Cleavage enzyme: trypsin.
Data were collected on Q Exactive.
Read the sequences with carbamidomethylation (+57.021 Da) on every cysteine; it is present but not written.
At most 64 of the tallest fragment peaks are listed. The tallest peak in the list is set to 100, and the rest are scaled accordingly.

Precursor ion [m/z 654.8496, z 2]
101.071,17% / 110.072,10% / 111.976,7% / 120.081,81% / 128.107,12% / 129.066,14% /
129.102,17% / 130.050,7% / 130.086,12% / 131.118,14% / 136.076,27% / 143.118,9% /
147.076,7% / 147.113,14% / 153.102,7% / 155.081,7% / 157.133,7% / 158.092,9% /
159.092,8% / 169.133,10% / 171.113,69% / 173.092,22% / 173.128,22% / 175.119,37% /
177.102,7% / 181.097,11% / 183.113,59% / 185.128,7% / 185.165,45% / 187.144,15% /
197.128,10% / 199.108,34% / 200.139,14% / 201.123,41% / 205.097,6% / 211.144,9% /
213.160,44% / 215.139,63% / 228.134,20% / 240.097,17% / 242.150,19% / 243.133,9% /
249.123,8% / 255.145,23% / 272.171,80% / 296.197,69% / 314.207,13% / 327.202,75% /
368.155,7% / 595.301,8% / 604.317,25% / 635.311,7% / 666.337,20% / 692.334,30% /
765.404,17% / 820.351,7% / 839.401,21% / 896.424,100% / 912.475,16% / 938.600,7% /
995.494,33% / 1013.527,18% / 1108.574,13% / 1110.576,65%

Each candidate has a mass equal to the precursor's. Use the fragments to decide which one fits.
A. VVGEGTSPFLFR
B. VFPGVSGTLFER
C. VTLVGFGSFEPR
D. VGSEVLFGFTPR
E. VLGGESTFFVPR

C = VTLVGFGSFEPR. Matched b and y fragment ions: 2 for A, 1 for B, 10 for C, 2 for D and 4 for E.

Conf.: 99%
Assignments: 120.081 imm(F); 158.092 y1-NH3; 173.128 a2; 175.119 y1; 177.102 internal-GF-CO; 183.113 b2-H2O; 185.165 internal-LV-CO; 187.144 internal-TL-CO; 197.128 internal-TL-H2O; 201.123 b2; 205.097 internal-GF; 213.160 internal-LV; 215.139 internal-TL; 255.145 y2-NH3; 272.171 y2; 296.197 b3-H2O; 314.207 b3; 635.311 y5; 692.334 y6; 839.401 y7; 896.424 y8; 995.494 y9; 1108.574 y10